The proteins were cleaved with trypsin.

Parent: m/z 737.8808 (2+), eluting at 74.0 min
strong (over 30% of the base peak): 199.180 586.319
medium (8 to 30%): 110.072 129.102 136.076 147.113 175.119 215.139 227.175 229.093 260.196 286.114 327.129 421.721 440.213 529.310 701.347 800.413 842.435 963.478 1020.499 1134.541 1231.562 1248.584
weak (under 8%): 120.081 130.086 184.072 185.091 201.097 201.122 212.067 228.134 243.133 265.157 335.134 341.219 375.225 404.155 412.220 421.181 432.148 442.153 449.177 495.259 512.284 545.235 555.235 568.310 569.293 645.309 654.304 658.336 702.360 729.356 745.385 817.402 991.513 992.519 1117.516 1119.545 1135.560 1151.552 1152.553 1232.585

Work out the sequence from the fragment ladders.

The precursor sits at m/z 737.8808 with charge 2+, so the neutral mass is 1473.747 Da.

y series | from C-terminus | start H2O + H+ (19.018):
y1 147.113: +128.095 = K
y2 260.196: +113.083 = L/I
y3 375.225: +115.029 = D
y5 586.319: +211.094 = a gap, perhaps N + P
y6 701.347: +115.028 = D
y7 800.413: +99.066 = V
y8 963.478: +163.065 = Y
y9 1020.499: +57.021 = G
y10 1134.541: +114.042 = N
y11 1248.584: +114.043 = N
From the last y ion to the whole peptide (MH+): 226.17 = possibly L/I + L/I

Start at 1.007 (a proton) and follow the b series from the N-terminus:
b2 227.175: +226.168 = possibly L/I + L/I
b3 341.219: +114.044 = N
b5 512.284: +171.065 = a gap, perhaps G + N

That gives <226.168>NNGYVD<211.094>DLK; these steps do not settle the rest. Read L as L or I.

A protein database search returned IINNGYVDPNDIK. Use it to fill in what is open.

226.168: II, 226.168 by calculation
211.094: PN, 211.096 by calculation
The whole peptide comes to 1473.746 Da, against 1473.747 measured.

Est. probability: 99%
Annotation: y1-18 129.10, y1-17 130.09, immonium Y 136.08, y1 147.11, a2 199.18, internal NN-28 201.10, b2 227.18, internal IN 228.13, internal NN 229.09, y2 260.20, internal NNG 286.11, internal DPN 327.13, internal NGY 335.13, b3 341.22, y3 375.23, internal PNDI 440.21, internal DPND 442.15, internal NNGY 449.18, b5-17 495.26, b5 512.28, y5-18 568.31, y5-17 569.29, y5 586.32, y6 701.35, y7 800.41, y8 963.48, y9 1020.50, y10-17 1117.52, y10 1134.54, y11-17 1231.56, y11 1248.58